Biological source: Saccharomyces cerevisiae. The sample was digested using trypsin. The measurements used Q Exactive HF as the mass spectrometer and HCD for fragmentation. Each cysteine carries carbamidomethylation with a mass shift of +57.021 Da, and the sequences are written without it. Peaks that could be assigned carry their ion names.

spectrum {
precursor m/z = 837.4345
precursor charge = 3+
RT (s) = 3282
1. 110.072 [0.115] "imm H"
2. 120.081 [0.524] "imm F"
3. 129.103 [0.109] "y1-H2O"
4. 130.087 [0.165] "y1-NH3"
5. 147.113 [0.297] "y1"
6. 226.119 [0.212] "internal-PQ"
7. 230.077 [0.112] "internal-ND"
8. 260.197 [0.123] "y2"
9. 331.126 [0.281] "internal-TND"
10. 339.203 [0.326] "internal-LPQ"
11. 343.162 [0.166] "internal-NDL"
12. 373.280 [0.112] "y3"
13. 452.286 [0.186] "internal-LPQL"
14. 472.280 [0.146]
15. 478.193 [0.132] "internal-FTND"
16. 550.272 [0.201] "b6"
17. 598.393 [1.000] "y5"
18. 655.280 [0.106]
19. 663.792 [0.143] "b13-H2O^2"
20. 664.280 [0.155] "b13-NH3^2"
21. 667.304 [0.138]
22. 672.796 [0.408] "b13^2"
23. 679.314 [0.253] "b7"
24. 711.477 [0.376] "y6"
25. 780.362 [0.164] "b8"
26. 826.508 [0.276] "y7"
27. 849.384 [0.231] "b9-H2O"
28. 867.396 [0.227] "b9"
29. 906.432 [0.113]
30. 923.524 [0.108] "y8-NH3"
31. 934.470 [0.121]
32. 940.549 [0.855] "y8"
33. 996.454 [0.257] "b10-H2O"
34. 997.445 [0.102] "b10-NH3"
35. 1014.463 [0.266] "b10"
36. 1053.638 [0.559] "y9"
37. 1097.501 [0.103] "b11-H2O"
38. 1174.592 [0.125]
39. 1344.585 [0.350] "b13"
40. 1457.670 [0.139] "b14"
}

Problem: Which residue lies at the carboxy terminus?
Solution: The residue is lysine (K).

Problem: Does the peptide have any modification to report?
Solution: None.

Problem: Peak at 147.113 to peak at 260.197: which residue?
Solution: Observed difference: 113.084. Matching residue: leucine or isoleucine (L/I). Residue mass: 113.084.

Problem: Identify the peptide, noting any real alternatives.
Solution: ANAHGVETSFTNDLLNDLPQLIK (very high, 99%)

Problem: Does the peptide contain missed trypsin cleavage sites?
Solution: No, none.

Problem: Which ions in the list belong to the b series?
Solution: b6, b7, b8, b9, b10, b13 and b14.

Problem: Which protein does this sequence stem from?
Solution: Cystathionine gamma-lyase (CYS3, P31373), residues 115 to 137.

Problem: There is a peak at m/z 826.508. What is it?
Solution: m/z: 826.508 | Ion: y7 | Description: the last 7 residues (DLPQLIK), charge 1+